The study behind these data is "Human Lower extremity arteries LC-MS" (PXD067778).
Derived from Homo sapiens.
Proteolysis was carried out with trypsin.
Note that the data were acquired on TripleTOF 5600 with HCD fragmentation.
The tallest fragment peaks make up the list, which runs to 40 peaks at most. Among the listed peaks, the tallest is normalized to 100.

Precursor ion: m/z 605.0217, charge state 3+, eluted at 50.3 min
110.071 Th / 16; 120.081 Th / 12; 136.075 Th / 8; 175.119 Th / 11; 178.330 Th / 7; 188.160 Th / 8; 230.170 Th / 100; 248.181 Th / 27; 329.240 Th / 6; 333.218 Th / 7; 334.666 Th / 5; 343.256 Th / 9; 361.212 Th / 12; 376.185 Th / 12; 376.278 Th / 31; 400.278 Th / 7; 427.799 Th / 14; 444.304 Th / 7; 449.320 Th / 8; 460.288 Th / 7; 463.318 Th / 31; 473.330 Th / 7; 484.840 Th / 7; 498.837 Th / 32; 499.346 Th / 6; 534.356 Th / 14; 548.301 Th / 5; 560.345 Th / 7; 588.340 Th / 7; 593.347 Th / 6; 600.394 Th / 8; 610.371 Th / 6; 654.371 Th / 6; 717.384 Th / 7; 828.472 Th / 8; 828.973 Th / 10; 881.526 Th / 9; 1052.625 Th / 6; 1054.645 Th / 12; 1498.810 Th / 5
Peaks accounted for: 376.278 y1 +K(+229.16), 361.212 b1 +(+229.16)-M, 588.340 b3 +VQ, 717.384 b4 +E, 333.218 a1, 560.345 a3, 136.075 imm Y, 230.170 whole tag
ID: (+229.16)-MVQEAEK(+229.16)YK(+229.16) (0.99)
Monoisotopic mass: 1812.0424 Da
Precursor error: +0.5 ppm
Backbone bonds with an ion: 4 of 8
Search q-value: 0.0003
Residues the ladder does not order: V2-Q3, A5-Y8